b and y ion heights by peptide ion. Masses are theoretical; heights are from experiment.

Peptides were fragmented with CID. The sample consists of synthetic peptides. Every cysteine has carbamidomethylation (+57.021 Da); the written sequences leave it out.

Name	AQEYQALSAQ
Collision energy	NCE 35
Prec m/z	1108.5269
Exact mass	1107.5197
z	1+
moz:418.23, rel_int:20, id:y4; moz:489.27, rel_int:40, id:y5; moz:492.21, rel_int:40, id:b4; moz:617.33, rel_int:80, id:y6; moz:620.27, rel_int:70, id:b5; moz:691.30, rel_int:120, id:b6; moz:780.39, rel_int:70, id:y7; moz:804.39, rel_int:729, id:b7; moz:891.42, rel_int:460, id:b8; moz:909.43, rel_int:50, id:y8
moz:962.46, rel_int:999, id:b9; moz:1037.49, rel_int:10, id:y9

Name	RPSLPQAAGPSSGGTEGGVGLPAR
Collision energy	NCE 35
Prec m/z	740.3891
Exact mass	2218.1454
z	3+
moz:254.16, rel_int:10, id:b2; moz:340.20, rel_int:10, id:b6²⁺; moz:341.19, rel_int:10, id:b3; moz:343.21, rel_int:380, id:y3; moz:375.72, rel_int:50, id:b7²⁺; moz:411.24, rel_int:60, id:b8²⁺; moz:439.75, rel_int:50, id:b9²⁺; moz:454.28, rel_int:90, id:b4; moz:456.29, rel_int:130, id:y4; moz:478.76, rel_int:30, id:y10²⁺
moz:488.27, rel_int:30, id:b10²⁺; moz:507.27, rel_int:20, id:y11²⁺; moz:513.31, rel_int:470, id:y5; moz:531.79, rel_int:50, id:b11²⁺; moz:535.78, rel_int:20, id:y12²⁺; moz:551.33, rel_int:10, id:b5; moz:575.30, rel_int:90, id:b12²⁺; moz:579.30, rel_int:30, id:y13²⁺; moz:603.81, rel_int:60, id:b13²⁺; moz:612.38, rel_int:100, id:y6
moz:622.82, rel_int:10, id:y14²⁺; moz:632.33, rel_int:80, id:b14²⁺; moz:669.40, rel_int:140, id:y7; moz:671.34, rel_int:270, id:y15²⁺; moz:679.39, rel_int:110, id:b6; moz:682.85, rel_int:90, id:b15²⁺; moz:699.85, rel_int:320, id:y16²⁺; moz:726.43, rel_int:360, id:y8; moz:750.43, rel_int:70, id:b7; moz:770.89, rel_int:30, id:y18²⁺
moz:775.88, rel_int:130, id:b17²⁺; moz:804.39, rel_int:130, id:b18²⁺; moz:821.46, rel_int:250, id:b8; moz:834.92, rel_int:20, id:y19²⁺; moz:853.93, rel_int:599, id:b19²⁺; moz:855.47, rel_int:330, id:y9; moz:878.48, rel_int:190, id:b9; moz:882.44, rel_int:320, id:b20²⁺; moz:883.45, rel_int:240, id:y20²⁺; moz:938.98, rel_int:999, id:b21²⁺
moz:939.99, rel_int:450, id:y21²⁺; moz:956.52, rel_int:50, id:y10; moz:975.54, rel_int:20, id:b10; moz:983.50, rel_int:20, id:y22²⁺; moz:987.51, rel_int:20, id:b22²⁺; moz:1013.54, rel_int:90, id:y11; moz:1023.02, rel_int:60, id:b23²⁺; moz:1062.57, rel_int:30, id:b11; moz:1070.56, rel_int:100, id:y12; moz:1149.60, rel_int:30, id:b12
moz:1157.59, rel_int:40, id:y13; moz:1206.62, rel_int:20, id:b13; moz:1341.68, rel_int:20, id:y15; moz:1398.70, rel_int:30, id:y16

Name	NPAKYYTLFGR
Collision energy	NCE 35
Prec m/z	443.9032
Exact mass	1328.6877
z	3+
moz:190.11, rel_int:30, id:y3²⁺; moz:232.14, rel_int:140, id:y2; moz:246.65, rel_int:100, id:y4²⁺; moz:287.65, rel_int:20, id:b5²⁺; moz:297.17, rel_int:70, id:y5²⁺; moz:369.18, rel_int:150, id:b6²⁺; moz:378.71, rel_int:20, id:y6²⁺; moz:379.21, rel_int:999, id:y3; moz:411.24, rel_int:200, id:b4; moz:419.71, rel_int:280, id:b7²⁺
moz:476.25, rel_int:430, id:b8²⁺; moz:492.29, rel_int:380, id:y4; moz:549.78, rel_int:90, id:b9²⁺; moz:574.30, rel_int:50, id:b5; moz:593.34, rel_int:170, id:y5; moz:608.33, rel_int:80, id:y10²⁺; moz:737.36, rel_int:80, id:b6; moz:838.41, rel_int:60, id:b7; moz:951.49, rel_int:10, id:b8

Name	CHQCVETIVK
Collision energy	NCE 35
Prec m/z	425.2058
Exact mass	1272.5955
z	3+
moz:147.11, rel_int:64, id:y1; moz:180.14, rel_int:32, id:y3²⁺; moz:213.58, rel_int:11, id:b3²⁺; moz:230.66, rel_int:21, id:y4²⁺; moz:246.18, rel_int:64, id:y2; moz:293.60, rel_int:247, id:b4²⁺; moz:295.18, rel_int:21, id:y5²⁺; moz:298.10, rel_int:344, id:b2; moz:343.13, rel_int:333, id:b5²⁺; moz:344.72, rel_int:54, id:y6²⁺
moz:359.27, rel_int:75, id:y3; moz:407.65, rel_int:376, id:b6²⁺; moz:458.18, rel_int:54, id:b7²⁺; moz:460.31, rel_int:440, id:y4; moz:488.76, rel_int:107, id:y8²⁺; moz:514.72, rel_int:75, id:b8²⁺; moz:557.29, rel_int:11, id:y9²⁺; moz:564.25, rel_int:43, id:b9²⁺; moz:586.19, rel_int:322, id:b4; moz:589.36, rel_int:999, id:y5
moz:685.25, rel_int:86, id:b5; moz:688.42, rel_int:86, id:y6; moz:814.30, rel_int:21, id:b6; moz:1028.43, rel_int:11, id:b8

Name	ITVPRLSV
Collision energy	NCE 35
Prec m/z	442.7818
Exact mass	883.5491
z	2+
moz:205.12, rel_int:120, id:y2; moz:215.14, rel_int:240, id:b2; moz:286.18, rel_int:20, id:y5²⁺; moz:314.21, rel_int:40, id:b3; moz:335.72, rel_int:170, id:y6²⁺; moz:340.73, rel_int:30, id:b6²⁺; moz:384.24, rel_int:130, id:b7²⁺; moz:386.24, rel_int:10, id:y7²⁺; moz:411.26, rel_int:40, id:b4; moz:571.36, rel_int:999, id:y5
moz:670.42, rel_int:619, id:y6; moz:680.45, rel_int:20, id:b6; moz:767.48, rel_int:60, id:b7; moz:771.47, rel_int:80, id:y7

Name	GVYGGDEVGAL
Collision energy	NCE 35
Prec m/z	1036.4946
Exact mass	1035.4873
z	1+
moz:359.23, rel_int:10, id:y4; moz:377.18, rel_int:10, id:b4; moz:434.20, rel_int:10, id:b5; moz:488.27, rel_int:30, id:y5; moz:549.23, rel_int:80, id:b6; moz:603.30, rel_int:80, id:y6; moz:660.32, rel_int:200, id:y7; moz:678.27, rel_int:190, id:b7; moz:717.34, rel_int:110, id:y8; moz:777.34, rel_int:679, id:b8
moz:834.36, rel_int:200, id:b9; moz:880.40, rel_int:410, id:y9; moz:905.40, rel_int:999, id:b10

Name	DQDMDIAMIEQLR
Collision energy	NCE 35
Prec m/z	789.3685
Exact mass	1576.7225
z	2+
moz:244.09, rel_int:40, id:b2; moz:288.20, rel_int:60, id:y2; moz:359.12, rel_int:140, id:b3; moz:416.26, rel_int:240, id:y3; moz:490.16, rel_int:60, id:b4; moz:544.79, rel_int:20, id:y9²⁺; moz:545.30, rel_int:909, id:y4; moz:605.19, rel_int:160, id:b5; moz:658.39, rel_int:599, id:y5; moz:667.83, rel_int:10, id:y11²⁺
moz:718.27, rel_int:480, id:b6; moz:731.86, rel_int:40, id:y12²⁺; moz:860.47, rel_int:999, id:y7; moz:920.35, rel_int:360, id:b8; moz:973.55, rel_int:250, id:y8; moz:1033.43, rel_int:529, id:b9; moz:1088.58, rel_int:320, id:y9; moz:1162.48, rel_int:170, id:b10; moz:1219.62, rel_int:90, id:y10; moz:1290.53, rel_int:80, id:b11
moz:1334.64, rel_int:180, id:y11; moz:1403.62, rel_int:140, id:b12

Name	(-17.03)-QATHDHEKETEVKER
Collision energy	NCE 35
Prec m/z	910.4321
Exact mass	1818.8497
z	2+
moz:304.16, rel_int:30, id:y2; moz:421.18, rel_int:360, id:b4; moz:432.26, rel_int:120, id:y3; moz:531.32, rel_int:290, id:y4; moz:536.21, rel_int:999, id:b5; moz:642.83, rel_int:100, id:y10²⁺; moz:645.27, rel_int:110, id:b11²⁺; moz:660.37, rel_int:110, id:y5; moz:673.27, rel_int:320, id:b6; moz:758.85, rel_int:60, id:b13²⁺
moz:761.42, rel_int:460, id:y6; moz:768.87, rel_int:110, id:y12²⁺; moz:802.31, rel_int:400, id:b7; moz:819.40, rel_int:140, id:y13²⁺; moz:823.38, rel_int:220, id:b14²⁺; moz:854.92, rel_int:50, id:y14²⁺; moz:890.46, rel_int:509, id:y7; moz:930.41, rel_int:160, id:b8; moz:1018.55, rel_int:549, id:y8; moz:1059.45, rel_int:110, id:b9
moz:1147.60, rel_int:300, id:y9; moz:1160.50, rel_int:70, id:b10; moz:1284.65, rel_int:959, id:y10; moz:1289.54, rel_int:390, id:b11; moz:1388.61, rel_int:60, id:b12; moz:1399.68, rel_int:80, id:y11; moz:1516.70, rel_int:40, id:b13; moz:1645.75, rel_int:140, id:b14

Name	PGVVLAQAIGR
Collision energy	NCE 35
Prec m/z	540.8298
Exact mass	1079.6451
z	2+
moz:155.08, rel_int:40, id:b2; moz:175.12, rel_int:30, id:y1; moz:232.14, rel_int:210, id:y2; moz:254.15, rel_int:370, id:b3; moz:345.22, rel_int:190, id:y3; moz:353.22, rel_int:400, id:b4; moz:416.26, rel_int:310, id:y4; moz:463.79, rel_int:110, id:y9²⁺; moz:466.30, rel_int:519, id:b5; moz:492.30, rel_int:390, id:y10²⁺
moz:615.36, rel_int:999, id:y6; moz:665.40, rel_int:140, id:b7; moz:728.44, rel_int:949, id:y7; moz:736.44, rel_int:170, id:b8; moz:827.51, rel_int:519, id:y8; moz:849.52, rel_int:230, id:b9; moz:906.54, rel_int:30, id:b10; moz:926.58, rel_int:90, id:y9; moz:983.60, rel_int:70, id:y10

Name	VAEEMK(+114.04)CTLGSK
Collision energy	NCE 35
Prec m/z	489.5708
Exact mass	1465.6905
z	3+
moz:171.11, rel_int:120, id:b2; moz:291.17, rel_int:70, id:y3; moz:300.16, rel_int:30, id:b3; moz:333.17, rel_int:30, id:y6²⁺; moz:401.69, rel_int:30, id:b6²⁺; moz:404.25, rel_int:60, id:y4; moz:429.20, rel_int:30, id:b4; moz:454.24, rel_int:160, id:y7²⁺; moz:505.30, rel_int:80, id:y5; moz:519.76, rel_int:110, id:y8²⁺
moz:532.23, rel_int:20, id:b8²⁺; moz:560.24, rel_int:40, id:b5; moz:584.28, rel_int:100, id:y9²⁺; moz:588.77, rel_int:20, id:b9²⁺; moz:617.28, rel_int:30, id:b10²⁺; moz:648.80, rel_int:949, id:y10²⁺; moz:665.33, rel_int:140, id:y6; moz:684.32, rel_int:999, id:y11²⁺; moz:802.38, rel_int:10, id:b6; moz:907.47, rel_int:10, id:y7

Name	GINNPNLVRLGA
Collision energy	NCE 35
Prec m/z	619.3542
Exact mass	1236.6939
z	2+
moz:260.16, rel_int:80, id:y3; moz:285.16, rel_int:50, id:b3; moz:371.73, rel_int:30, id:y7²⁺; moz:399.20, rel_int:170, id:b4; moz:416.26, rel_int:949, id:y4; moz:420.26, rel_int:100, id:y8²⁺; moz:477.28, rel_int:50, id:y9²⁺; moz:489.78, rel_int:100, id:b9²⁺; moz:496.25, rel_int:40, id:b5; moz:515.33, rel_int:539, id:y5
moz:534.30, rel_int:180, id:y10²⁺; moz:546.32, rel_int:290, id:b10²⁺; moz:574.83, rel_int:310, id:b11²⁺; moz:590.84, rel_int:90, id:y11²⁺; moz:610.29, rel_int:90, id:b6; moz:628.41, rel_int:90, id:y6; moz:723.38, rel_int:140, id:b7; moz:742.46, rel_int:80, id:y7; moz:822.45, rel_int:320, id:b8; moz:839.51, rel_int:999, id:y8
moz:953.55, rel_int:190, id:y9; moz:978.55, rel_int:220, id:b9; moz:1067.60, rel_int:60, id:y10; moz:1091.63, rel_int:20, id:b10

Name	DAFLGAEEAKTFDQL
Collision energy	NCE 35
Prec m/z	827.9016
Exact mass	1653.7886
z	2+
moz:260.16, rel_int:30, id:y2; moz:334.14, rel_int:60, id:b3; moz:375.19, rel_int:40, id:y3; moz:447.22, rel_int:50, id:b4; moz:504.25, rel_int:40, id:b5; moz:522.26, rel_int:60, id:y4; moz:540.76, rel_int:20, id:y9²⁺; moz:567.28, rel_int:20, id:b11²⁺; moz:575.28, rel_int:70, id:b6; moz:576.28, rel_int:40, id:y10²⁺
moz:604.79, rel_int:30, id:y11²⁺; moz:623.30, rel_int:170, id:y5; moz:640.81, rel_int:40, id:b12²⁺; moz:661.34, rel_int:150, id:y12²⁺; moz:698.33, rel_int:180, id:b13²⁺; moz:704.33, rel_int:170, id:b7; moz:734.87, rel_int:120, id:y13²⁺; moz:751.40, rel_int:240, id:y6; moz:762.35, rel_int:999, id:b14²⁺; moz:770.39, rel_int:80, id:y14²⁺
moz:833.37, rel_int:20, id:b8; moz:904.40, rel_int:220, id:b9; moz:951.48, rel_int:80, id:y8; moz:1032.50, rel_int:170, id:b10; moz:1080.52, rel_int:100, id:y9; moz:1133.55, rel_int:110, id:b11; moz:1151.56, rel_int:50, id:y10; moz:1208.58, rel_int:150, id:y11; moz:1280.62, rel_int:220, id:b12; moz:1321.66, rel_int:30, id:y12
moz:1395.64, rel_int:140, id:b13

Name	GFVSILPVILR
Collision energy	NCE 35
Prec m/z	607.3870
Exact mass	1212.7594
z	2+
moz:205.10, rel_int:40, id:b2; moz:288.20, rel_int:30, id:y2; moz:304.17, rel_int:90, id:b3; moz:391.20, rel_int:60, id:b4; moz:500.36, rel_int:210, id:y4; moz:504.28, rel_int:330, id:b5; moz:505.34, rel_int:170, id:y9²⁺; moz:578.88, rel_int:80, id:y10²⁺; moz:597.41, rel_int:829, id:y5; moz:617.37, rel_int:170, id:b6
moz:710.49, rel_int:999, id:y6; moz:714.42, rel_int:10, id:b7; moz:813.49, rel_int:10, id:b8; moz:823.58, rel_int:140, id:y7; moz:910.61, rel_int:340, id:y8; moz:926.57, rel_int:40, id:b9; moz:1009.68, rel_int:30, id:y9; moz:1039.66, rel_int:10, id:b10

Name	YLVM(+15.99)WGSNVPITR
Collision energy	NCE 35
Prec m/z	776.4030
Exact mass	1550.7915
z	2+
moz:276.17, rel_int:30, id:y2; moz:277.15, rel_int:50, id:b2; moz:376.22, rel_int:30, id:b3; moz:389.25, rel_int:10, id:y3; moz:486.30, rel_int:999, id:y4; moz:523.26, rel_int:60, id:b4; moz:585.37, rel_int:90, id:y5; moz:588.80, rel_int:100, id:y10²⁺; moz:694.87, rel_int:20, id:y12²⁺; moz:699.41, rel_int:60, id:y6
moz:709.34, rel_int:130, id:b5; moz:766.36, rel_int:30, id:b6; moz:786.45, rel_int:90, id:y7; moz:843.47, rel_int:370, id:y8; moz:853.39, rel_int:20, id:b7; moz:967.43, rel_int:50, id:b8; moz:1029.55, rel_int:300, id:y9; moz:1066.50, rel_int:480, id:b9; moz:1176.58, rel_int:160, id:y10; moz:1275.65, rel_int:40, id:y11
moz:1276.64, rel_int:60, id:b11; moz:1377.69, rel_int:40, id:b12